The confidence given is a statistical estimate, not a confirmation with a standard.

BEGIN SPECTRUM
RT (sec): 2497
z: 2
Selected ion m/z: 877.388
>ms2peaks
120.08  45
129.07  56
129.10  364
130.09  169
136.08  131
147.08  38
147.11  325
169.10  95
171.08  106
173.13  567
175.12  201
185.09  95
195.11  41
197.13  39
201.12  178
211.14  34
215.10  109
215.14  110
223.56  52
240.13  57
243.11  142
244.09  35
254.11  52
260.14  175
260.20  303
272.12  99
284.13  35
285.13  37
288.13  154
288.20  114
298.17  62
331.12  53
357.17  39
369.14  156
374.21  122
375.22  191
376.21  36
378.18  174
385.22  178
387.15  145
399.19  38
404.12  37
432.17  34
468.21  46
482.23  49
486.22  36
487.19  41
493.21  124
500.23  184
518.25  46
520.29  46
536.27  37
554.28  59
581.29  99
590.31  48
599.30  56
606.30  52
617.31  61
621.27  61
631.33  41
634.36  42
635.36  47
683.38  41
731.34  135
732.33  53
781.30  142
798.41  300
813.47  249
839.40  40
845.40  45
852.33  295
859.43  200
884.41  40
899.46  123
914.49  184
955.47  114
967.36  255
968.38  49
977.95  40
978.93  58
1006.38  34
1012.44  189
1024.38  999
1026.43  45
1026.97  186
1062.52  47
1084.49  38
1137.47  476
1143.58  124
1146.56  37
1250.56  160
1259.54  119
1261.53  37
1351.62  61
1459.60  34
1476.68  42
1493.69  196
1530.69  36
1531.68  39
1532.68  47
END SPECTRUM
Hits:
1. VDSTTLLGN(deam)AC(cam)QDC(cam)AK (99%)
Calculated monoisotopic mass: 1752.7659 Da
Explained intensity: 37%
Protein match: Protein FAM118A (Fam118a, Q91YN1)
Position in protein: 317-332
Taxon: Mus musculus
Residues the ladder does not order: V1-D2, S3-T4, C14-A15
Matched peaks:
y1-H2O 129.10
y1-NH3 130.09
y1 147.11
y2-NH3 201.12
b2 215.10
GN(deam)A internal 244.09
b3-H2O 284.13
y3 378.18
C(cam)QD internal 404.12
b5-H2O 486.22
y4 493.21
b6-H2O 599.30
b6 617.31
y5 621.27
y6 781.30
y7 852.33
b10-H2O 955.47
y8 967.36
y9-H2O 1006.38
y9 1024.38
y10 1137.47
y11 1250.56
y12 1351.62

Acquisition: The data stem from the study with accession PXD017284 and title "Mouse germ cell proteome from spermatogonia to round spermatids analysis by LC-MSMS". Derived from Mus musculus. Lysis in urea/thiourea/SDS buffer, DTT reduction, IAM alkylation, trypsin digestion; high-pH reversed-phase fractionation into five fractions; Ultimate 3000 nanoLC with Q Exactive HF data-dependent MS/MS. The sample: material: male germ cells; time: round spermatids; fraction: fraction 1. The enzyme used for digestion was trypsin. These are HCD spectra acquired on Q Exactive HF.